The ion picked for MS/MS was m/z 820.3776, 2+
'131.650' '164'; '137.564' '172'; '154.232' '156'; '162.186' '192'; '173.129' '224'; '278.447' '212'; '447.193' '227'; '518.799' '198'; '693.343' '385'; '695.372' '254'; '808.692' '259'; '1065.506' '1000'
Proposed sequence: MSIDQGSEVSSSADVK, 60%
Observed mass: 1638.741 Da
What each peak is: 447.193 = b4, 693.343 = y7, 1065.506 = y11

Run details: Species listed for the study: Spodoptera frugiperda and Trichoplusia ni. Conditions of this sample: strain: High Five; material: cells; extract: tryptic peptides, high pH reversed-phase prefractionated; method: MaxQuant Andromeda peak list, HCD FTMS. Proteins were digested with trypsin. Where isotope peaks gave a fragment's charge, it was converted to its singly charged m/z.